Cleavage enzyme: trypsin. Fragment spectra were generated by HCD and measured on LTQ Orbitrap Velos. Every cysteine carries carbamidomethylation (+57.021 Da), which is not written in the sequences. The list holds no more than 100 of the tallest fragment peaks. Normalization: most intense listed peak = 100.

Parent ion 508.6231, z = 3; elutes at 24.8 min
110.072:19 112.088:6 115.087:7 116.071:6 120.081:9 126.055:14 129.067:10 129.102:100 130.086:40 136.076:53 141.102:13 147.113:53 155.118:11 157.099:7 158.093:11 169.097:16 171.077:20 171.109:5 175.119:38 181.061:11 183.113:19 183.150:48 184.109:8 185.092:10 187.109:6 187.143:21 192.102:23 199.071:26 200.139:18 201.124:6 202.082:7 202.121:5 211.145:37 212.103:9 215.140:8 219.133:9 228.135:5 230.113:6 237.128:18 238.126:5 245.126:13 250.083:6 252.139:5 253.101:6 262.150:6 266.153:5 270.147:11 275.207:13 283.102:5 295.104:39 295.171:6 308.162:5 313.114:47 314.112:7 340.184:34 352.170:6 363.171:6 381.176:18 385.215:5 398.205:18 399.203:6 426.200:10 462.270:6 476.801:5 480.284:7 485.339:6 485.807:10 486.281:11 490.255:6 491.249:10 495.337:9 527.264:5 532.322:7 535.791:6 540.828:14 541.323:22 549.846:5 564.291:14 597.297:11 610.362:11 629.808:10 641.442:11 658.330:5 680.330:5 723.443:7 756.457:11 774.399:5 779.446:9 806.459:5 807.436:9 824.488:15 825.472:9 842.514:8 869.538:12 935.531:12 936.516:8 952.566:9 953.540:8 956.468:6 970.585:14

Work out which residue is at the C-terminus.
K = lysine.

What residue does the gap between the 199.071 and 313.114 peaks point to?
Gap of 114.043 observed, consistent with residue mass 114.043 for asparagine (N).

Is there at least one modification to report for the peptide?
Yes, report cyclisation to pyroglutamate on the N-terminus.

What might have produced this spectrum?
(-17.03)-QSNIQTLDRPIKK
Assignment confidence: 99%
Close rivals: n/a

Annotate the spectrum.
129.102 y1-H2O+, 147.113 y1+, 313.114 b3+, 130.086 y1-NH3+, 295.104 b3-H2O+, 199.071 b2+, 541.323 y9-NH3++, 171.077 a2+, 398.205 a4+, 970.585 y8+, 540.828 y9-H2O++, 275.207 y2+, 641.442 y5+, 181.061 b2-H2O+, 426.200 b4+, 485.807 y8++, 495.337 int(RPIK), 112.088 immonium R-NH3, 485.339 y4+, 549.846 y9++, 476.801 y8-H2O++

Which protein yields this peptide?
BTB/POZ domain-containing protein KCTD16 (Kctd16, Q5DTY9), residues 335 to 347.

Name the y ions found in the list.
y1, y2, y4, y5, y8 and y9.